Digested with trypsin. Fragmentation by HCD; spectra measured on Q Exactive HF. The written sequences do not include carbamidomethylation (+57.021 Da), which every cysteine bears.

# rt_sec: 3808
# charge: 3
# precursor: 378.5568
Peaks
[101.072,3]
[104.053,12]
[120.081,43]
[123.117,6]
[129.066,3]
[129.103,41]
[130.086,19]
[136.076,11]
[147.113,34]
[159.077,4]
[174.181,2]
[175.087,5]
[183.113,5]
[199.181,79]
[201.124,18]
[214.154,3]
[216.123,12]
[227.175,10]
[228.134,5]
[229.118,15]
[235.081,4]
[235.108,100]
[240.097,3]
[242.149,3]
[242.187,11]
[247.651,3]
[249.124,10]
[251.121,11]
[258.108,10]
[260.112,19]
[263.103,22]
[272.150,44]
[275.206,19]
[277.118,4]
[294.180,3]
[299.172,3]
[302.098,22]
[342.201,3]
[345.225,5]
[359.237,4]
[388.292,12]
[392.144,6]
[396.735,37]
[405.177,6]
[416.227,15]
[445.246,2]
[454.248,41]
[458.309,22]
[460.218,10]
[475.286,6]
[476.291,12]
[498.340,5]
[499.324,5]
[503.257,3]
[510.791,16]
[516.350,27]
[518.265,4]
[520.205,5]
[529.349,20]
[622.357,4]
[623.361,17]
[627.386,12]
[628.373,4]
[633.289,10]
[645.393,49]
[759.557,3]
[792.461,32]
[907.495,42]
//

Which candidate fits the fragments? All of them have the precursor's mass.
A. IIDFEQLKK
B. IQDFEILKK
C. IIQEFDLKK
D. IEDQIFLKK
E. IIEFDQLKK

(A)
For the b and y ions, the match counts are 12 for A, 6 for B, 7 for C, 4 for D and 8 for E.

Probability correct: 99%
Annotated peaks: 101.072 (Imm-Q) | 120.081 (Imm-F) | 129.103 (y(1)-H2O+) | 130.086 (y(1)-NH3+) | 147.113 (y(1)+) | 199.181 (a(2)+) | 201.124 (ID-CO internal) | 214.154 (QL-CO internal) | 227.175 (b(2)+) | 229.118 (ID internal) | 235.108 (DF-CO internal) | 240.097 (EQ-H2O internal) | 242.149 (QL internal) | 242.187 (LK internal) | 249.124 (FE-CO internal) | 258.108 (EQ internal) | 263.103 (DF internal) | 275.206 (y(2)+) | 277.118 (FE internal) | 342.201 (b(3)+) | 388.292 (y(3)+) | 392.144 (DFE internal) | 396.735 (y(6)++) | 405.177 (FEQ internal) | 445.246 (y(7)-H2O++) | 454.248 (y(7)++) | 498.340 (y(4)-H2O+) | 499.324 (y(4)-NH3+) | 510.791 (y(8)++) | 516.350 (y(4)+) | 520.205 (DFEQ internal) | 627.386 (y(5)-H2O+) | 645.393 (y(5)+) | 792.461 (y(6)+) | 907.495 (y(7)+)